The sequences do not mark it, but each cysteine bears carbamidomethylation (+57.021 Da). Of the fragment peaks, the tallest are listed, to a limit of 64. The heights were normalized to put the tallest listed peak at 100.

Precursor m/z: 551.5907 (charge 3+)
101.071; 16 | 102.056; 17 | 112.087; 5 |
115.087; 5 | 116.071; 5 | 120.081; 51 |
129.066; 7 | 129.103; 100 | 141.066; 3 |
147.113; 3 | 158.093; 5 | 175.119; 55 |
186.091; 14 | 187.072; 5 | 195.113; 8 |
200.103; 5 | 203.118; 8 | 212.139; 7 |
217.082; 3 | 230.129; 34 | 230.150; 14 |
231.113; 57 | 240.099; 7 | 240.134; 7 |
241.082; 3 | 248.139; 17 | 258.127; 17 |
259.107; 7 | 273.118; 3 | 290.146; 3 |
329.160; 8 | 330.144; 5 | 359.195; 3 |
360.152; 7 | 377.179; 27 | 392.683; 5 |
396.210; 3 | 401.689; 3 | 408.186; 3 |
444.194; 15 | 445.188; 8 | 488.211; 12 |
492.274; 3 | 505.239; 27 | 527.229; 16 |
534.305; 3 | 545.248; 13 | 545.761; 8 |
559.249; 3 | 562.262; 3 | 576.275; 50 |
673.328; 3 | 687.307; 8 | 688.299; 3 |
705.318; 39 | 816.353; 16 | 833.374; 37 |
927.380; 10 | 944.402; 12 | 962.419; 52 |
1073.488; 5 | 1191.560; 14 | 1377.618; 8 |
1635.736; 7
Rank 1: QFADTKEQEAQSDR 99%
PTMs: none | Elemental formula: C67H105N21O28 | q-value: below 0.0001 | Protein match: P83100 family protein (HMPREF9195_00864, A0AA87NV34)
Marked peaks: y1 +R 175.119 | y2 +D 290.146 | y3 +S 377.179 | y4 +Q 505.239 | y5 +A 576.275 | y6 +E 705.318 | y7 +Q 833.374 | y8 +E 962.419 | y9^2 +K 545.761 | y10 +T 1191.560 | y12 +AD 1377.618 | y1-NH3 158.093 | y2-NH3 273.118 | y3-NH3 360.152 | y4-NH3 488.211 | y5-NH3 559.249 | y6-H2O 687.307 | y7-NH3 816.353 | y7-H2O^2 408.186 | y8-H2O 944.402 | y9-NH3 1073.488 | b2-H2O 258.127 | b2-NH3 259.107 | b3-H2O 329.160 | b3-NH3 330.144 | b6-H2O 673.328 | b7-H2O^2 401.689 | a1 101.071 | a2 248.139 | internal-AD 187.072 | internal-AQ 200.103 | internal-TK-H2O 212.139 | internal-DT 217.082 | internal-TK 230.150 | internal-TKE 359.195 | Imm-E 102.056 | Imm-R-NH3 112.087 | Imm-F 120.081

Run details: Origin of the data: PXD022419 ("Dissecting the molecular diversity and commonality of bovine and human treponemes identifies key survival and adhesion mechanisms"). Experimental condition: material: cell pellet. The protease here was trypsin. The experiment used Q Exactive as its mass spectrometer.